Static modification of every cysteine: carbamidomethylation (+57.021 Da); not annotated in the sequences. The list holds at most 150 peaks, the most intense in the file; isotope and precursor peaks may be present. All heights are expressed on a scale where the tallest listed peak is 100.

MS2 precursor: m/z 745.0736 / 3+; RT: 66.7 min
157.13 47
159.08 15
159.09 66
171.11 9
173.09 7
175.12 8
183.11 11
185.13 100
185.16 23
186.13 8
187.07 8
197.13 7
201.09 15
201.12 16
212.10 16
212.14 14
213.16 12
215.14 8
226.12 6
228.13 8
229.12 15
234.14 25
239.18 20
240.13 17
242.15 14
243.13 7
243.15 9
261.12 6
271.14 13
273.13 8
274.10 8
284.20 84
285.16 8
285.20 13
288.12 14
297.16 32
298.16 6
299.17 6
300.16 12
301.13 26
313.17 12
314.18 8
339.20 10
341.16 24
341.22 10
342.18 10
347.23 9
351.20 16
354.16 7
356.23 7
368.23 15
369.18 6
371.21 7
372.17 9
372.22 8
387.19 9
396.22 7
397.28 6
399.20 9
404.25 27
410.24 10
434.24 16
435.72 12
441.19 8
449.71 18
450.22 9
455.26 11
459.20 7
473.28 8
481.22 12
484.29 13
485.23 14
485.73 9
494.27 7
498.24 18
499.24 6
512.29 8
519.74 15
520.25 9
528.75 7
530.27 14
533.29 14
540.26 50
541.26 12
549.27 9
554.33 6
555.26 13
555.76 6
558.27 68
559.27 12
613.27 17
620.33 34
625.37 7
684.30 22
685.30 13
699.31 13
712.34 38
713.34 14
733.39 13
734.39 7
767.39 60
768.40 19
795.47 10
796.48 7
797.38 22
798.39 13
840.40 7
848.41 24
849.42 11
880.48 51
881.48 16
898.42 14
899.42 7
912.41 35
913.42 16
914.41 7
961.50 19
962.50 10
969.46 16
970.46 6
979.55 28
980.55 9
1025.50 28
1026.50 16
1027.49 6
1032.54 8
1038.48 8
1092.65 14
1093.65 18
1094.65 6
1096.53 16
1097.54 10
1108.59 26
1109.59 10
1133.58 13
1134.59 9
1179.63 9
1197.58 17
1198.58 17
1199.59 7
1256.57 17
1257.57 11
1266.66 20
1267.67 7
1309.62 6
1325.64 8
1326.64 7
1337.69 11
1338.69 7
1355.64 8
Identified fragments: 351.20 (y3+); 498.24 (y4+); 613.27 (y5+); 684.30 (y6+); 797.38 (y7+); 399.20 (y7++); 912.41 (y8+); 1025.50 (y9+); 1096.53 (y10+); 1197.58 (y11+); 1325.64 (y12+); 185.13 (b2+); 284.20 (b3+); 397.28 (b4+); 795.47 (b10+); 434.24 (y4-CH4SO+); 549.27 (y5-CH4SO+); 733.39 (y7-CH4SO+); 848.41 (y8-CH4SO+); 961.50 (y9-CH4SO+); 1032.54 (y10-CH4SO+); 540.26 (y10-NH3++); 1133.58 (y11-CH4SO+); 157.13 (a2+); 228.13 (int IGG); 242.15 (int AGI); 271.14 (int GGGV); 285.16 (int IGGG); 299.17 (int GIQ); 300.16 (int ALD); 341.22 (int VAGI); 186.13 (b2+ isotope); 285.20 (b3+ isotope); 499.24 (y4+ isotope); 685.30 (y6+ isotope); 734.39 (y7-CH4SO+ isotope); 796.48 (b10+ isotope); 798.39 (y7+ isotope); 849.42 (y8-CH4SO+ isotope); 913.42 (y8+ isotope); 914.41 (y8+ 2nd isotope); 962.50 (y9-CH4SO+ isotope); 1026.50 (y9+ isotope); 1027.49 (y9+ 2nd isotope); 1097.54 (y10+ isotope); 1134.59 (y11-CH4SO+ isotope); 1198.58 (y11+ isotope); 1199.59 (y11+ 2nd isotope); 1326.64 (y12+ isotope)
Potential peptides: {"ALVIGGGVAGIQTALDLADM[Oxidation]GFK": "99%"}
PTMs: oxidation on M20
Chemical formula: C99H165N25O31S
Matched intensity: 37%
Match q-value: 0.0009
Protein match: H(2):CoB-CoM heterodisulfide,ferredoxin reductase subunit A (hdrA, O27434)
Organism: Methanothermobacter thermautotrophicus
Precursor neutral mass: 2232.199 Da
Stretches of unproven order: A1-L2, G5-G10, G21-K23
Probable second peptide in the scan: HYASVPGWASAEVIFSEGLSK (3+, m/z 745.71): 234.14 (y2+); 301.13 (b2+); 347.23 (y3+); 372.17 (b3+); 404.25 (y4+); 459.20 (b4+); 533.29 (y5+); 558.27 (b5+); 620.33 (y6+); 712.34 (b7+); 767.39 (y7+); 880.48 (y8+); 898.42 (b8+); 969.46 (b9+); 979.55 (y9+); 1108.59 (y10+); 1179.63 (y11+); 1256.57 (b12+); 1266.66 (y12+); 1337.69 (y13+); 1355.64 (b13+)

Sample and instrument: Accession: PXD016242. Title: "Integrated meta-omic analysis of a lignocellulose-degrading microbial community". Conditions of this sample: organism: SEM1b microbial consortium (Ruminiclostridium thermocellum, Coprothermobacter proteolyticus, Methanothermobacter thermautotrophicus and others); material: cells from culture; medium: spruce cellulose medium; time: 23 h. The proteins were cleaved with trypsin. The measurements used Q Exactive as the mass spectrometer and HCD for fragmentation.